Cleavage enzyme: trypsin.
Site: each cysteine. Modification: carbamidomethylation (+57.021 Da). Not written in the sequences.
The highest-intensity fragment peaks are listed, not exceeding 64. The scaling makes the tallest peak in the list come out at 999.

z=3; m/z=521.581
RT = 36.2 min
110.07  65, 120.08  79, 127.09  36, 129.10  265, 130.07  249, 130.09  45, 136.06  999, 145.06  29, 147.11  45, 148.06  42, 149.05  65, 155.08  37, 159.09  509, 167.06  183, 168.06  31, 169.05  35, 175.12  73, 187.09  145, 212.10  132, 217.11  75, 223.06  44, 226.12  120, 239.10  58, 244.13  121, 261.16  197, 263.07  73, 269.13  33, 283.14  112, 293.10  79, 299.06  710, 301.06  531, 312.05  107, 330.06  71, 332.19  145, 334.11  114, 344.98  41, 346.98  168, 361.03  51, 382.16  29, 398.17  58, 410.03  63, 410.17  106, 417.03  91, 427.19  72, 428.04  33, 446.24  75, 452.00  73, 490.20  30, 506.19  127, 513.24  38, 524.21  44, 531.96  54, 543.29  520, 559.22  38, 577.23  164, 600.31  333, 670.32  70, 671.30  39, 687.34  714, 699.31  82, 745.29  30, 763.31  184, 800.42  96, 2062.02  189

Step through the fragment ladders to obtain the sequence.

Charge 3+ and m/z 521.581 put the neutral mass of the precursor at 1561.721 Da.

The y-ion series, read from the C-terminus, with a start of 19.018 (water plus a proton):
y1 147.11: +128.09 = K
y2 261.16: +114.05 = N
y3 332.19: +71.03 = A
y4 446.24: +114.05 = N
y5 543.29: +97.05 = P
y6 600.31: +57.02 = G
y7 687.34: +87.03 = S
y8 800.42: +113.08 = L/I
Last y ion to MH+: 762.31 = a gap, not read here

b ions: N-terminus first, starting mass one proton (1.007):
b2 244.13: +243.12 = a gap (could be D + K, or R + S, in either order)
b4 506.19: +262.06 = a gap (could be D + M(+15.99), in either order)
b5 577.23: +71.04 = A
b6 763.31: +186.08 = W

From these steps alone: [243.12 Da][262.06 Da]AWLSGPNANK. Read L as L or I.

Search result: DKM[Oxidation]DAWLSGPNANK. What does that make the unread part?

243.12 Da is DK, whose residues add up to 243.122.
262.06 Da is M[Oxidation]D, whose residues add up to 262.062.
Calculated mass 1561.719 Da; observed 1561.721 Da.

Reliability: 99%
Annotated peaks:
129.10 y1-H2O
130.09 y1-NH3
147.11 y1
159.09 immonium W
226.12 b2-H2O
244.13 b2
261.16 y2
269.13 internal-GPN
283.14 internal-PNA
332.19 y3
334.11 internal-M[Oxidation]DA
382.16 b6++
446.24 y4
506.19 b4
543.29 y5
559.22 b5-H2O
577.23 b5
600.31 y6
670.32 y7-NH3
687.34 y7
699.31 b6-CH4SO
745.29 b6-H2O
763.31 b6
800.42 y8